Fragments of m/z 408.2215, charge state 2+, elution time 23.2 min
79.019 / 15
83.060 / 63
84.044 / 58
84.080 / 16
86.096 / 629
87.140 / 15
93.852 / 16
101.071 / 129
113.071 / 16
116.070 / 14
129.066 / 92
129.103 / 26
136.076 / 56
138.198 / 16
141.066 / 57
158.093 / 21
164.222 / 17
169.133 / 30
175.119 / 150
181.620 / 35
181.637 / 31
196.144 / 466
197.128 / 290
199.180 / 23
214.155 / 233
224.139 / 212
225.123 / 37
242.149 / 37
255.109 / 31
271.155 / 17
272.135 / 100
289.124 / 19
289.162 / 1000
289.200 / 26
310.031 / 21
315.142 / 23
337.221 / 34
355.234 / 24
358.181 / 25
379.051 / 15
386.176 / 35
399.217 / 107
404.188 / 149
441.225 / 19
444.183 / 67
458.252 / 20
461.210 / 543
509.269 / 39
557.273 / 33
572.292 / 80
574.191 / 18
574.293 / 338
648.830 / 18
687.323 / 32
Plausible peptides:
1. QLLGNDR | 80%
2. QLLGDNR | 10%
Two adjacent residues could be the other way round.
Labelled peaks (first sequence): y1 at 175.119, y3 at 404.188, y4 at 461.210, y5 at 574.293, b2 at 242.149, b3 at 355.234, y1-NH3 at 158.093, y2-H2O at 272.135, y3-H2O at 386.176, y4-NH3 at 444.183, y5-NH3 at 557.273, b2-H2O at 224.139, b2-NH3 at 225.123, b3-H2O at 337.221, b5-NH3 at 509.269, a1 at 101.071, a2 at 214.155, precursor-H2O++ at 399.217, imm Q-NH3 at 84.044, imm L/I at 86.096

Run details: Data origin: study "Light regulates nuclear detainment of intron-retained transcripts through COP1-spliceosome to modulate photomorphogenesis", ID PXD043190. Source species: Arabidopsis thaliana. The sample: genotype: DCS1 overexpression (YFP tag); treatment: immunoprecipitation bait DCS1 (YFP tag). Protease for the digest: trypsin. These are HCD spectra acquired on Orbitrap Fusion.